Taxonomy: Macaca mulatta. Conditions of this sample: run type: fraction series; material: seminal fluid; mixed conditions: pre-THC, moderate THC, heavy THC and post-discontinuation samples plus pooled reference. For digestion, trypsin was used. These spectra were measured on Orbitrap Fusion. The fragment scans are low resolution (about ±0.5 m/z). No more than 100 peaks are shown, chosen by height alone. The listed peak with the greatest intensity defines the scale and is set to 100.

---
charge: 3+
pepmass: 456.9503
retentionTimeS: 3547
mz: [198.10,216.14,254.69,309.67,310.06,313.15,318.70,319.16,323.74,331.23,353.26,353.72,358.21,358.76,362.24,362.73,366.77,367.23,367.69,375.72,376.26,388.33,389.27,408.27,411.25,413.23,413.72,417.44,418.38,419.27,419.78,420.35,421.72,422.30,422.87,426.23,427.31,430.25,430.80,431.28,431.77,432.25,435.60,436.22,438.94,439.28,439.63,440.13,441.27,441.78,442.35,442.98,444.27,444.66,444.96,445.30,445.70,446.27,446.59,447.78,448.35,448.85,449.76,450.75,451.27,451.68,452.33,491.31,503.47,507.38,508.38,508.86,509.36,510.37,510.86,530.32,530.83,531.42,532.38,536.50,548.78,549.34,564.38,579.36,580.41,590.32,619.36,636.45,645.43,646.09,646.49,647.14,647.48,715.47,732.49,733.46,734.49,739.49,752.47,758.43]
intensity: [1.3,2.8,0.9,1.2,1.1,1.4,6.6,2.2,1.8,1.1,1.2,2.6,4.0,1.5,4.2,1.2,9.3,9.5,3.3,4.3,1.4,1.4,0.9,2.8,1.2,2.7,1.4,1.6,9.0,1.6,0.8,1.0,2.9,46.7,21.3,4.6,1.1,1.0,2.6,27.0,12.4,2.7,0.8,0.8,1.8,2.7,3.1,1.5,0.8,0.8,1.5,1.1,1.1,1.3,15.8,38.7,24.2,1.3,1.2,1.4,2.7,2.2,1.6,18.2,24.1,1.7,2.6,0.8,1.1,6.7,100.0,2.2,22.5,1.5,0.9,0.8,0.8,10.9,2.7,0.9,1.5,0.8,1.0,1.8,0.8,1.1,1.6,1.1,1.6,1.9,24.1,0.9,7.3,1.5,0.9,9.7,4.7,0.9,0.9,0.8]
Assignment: [TMTpro]-LLDSQGK[TMTpro] - 99%
Modifications: a TMTpro tag on the N-terminus and a TMTpro tag on K7
Molecular formula: C48[13C]14H107N11[15N]4O18
Precursor error: +1.5 ppm
Share of listed intensity explained: 48%
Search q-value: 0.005
Order not shown by the fragments: G6-K7
Annotation:
y2 +GK[TMTpro]: 508.38
y3++ +Q: 318.70
y4++ +S: 362.24
b1 +[TMTpro]-L: 418.38
b2 +L: 531.42
b3 +D: 646.49
b4 +S: 733.46
b4++: 367.23
b5++ +Q: 431.28
b4-H2O++: 358.21
b5-H2O++: 422.30
b6-H2O++: 450.75
b1 isotope: 419.27
b2 isotope: 532.38
b4 isotope: 734.49